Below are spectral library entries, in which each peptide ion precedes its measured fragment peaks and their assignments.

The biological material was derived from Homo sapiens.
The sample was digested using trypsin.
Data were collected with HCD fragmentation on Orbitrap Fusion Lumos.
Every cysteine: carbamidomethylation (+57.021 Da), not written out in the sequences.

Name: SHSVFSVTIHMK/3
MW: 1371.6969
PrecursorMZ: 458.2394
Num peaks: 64
120.080 61 imm F
129.102 9 y_1-H2O
130.086 5 y_1-NH3
136.075 8
147.112 10 y_1
159.112 26 int. SV-CO
166.061 9
175.119 10
178.207 32
178.227 31
185.165 15
187.108 10 int. SV
187.144 12
189.087 8
193.108 5
197.104 6 a_2
201.123 6 int. VT
204.134 7
207.113 35 int. FS-CO
208.071 9
223.155 6 int. IH-CO
225.098 63 b_2
234.124 5
235.107 7 int. FS
251.151 23 int. IH
269.107 25 int. HM
278.154 19 y_2
287.118 7
294.120 18 b_3-H2O
300.150 7
312.131 25 b_3
315.175 16 y_5 2+
323.156 9 b_6 2+
334.185 7
341.193 9
352.199 33 int. TIH
383.205 6 a_4
393.190 38 b_4-H2O
411.199 28 b_4
415.214 66 y_3
420.246 8
474.303 6
480.220 7
483.238 13 int. TIHM
528.298 27 y_4
530.268 7
538.303 7
540.266 9
551.784 8
552.293 6
558.268 30 b_5
609.283 6
627.290 52 b_6-H2O
629.345 100 y_5
643.429 6
645.302 30 b_6
702.428 12
726.362 11 b_7-H2O
728.414 20 y_6
795.486 9
803.474 17
815.444 19 y_7
845.480 11
962.522 8 y_8
How sure: 99%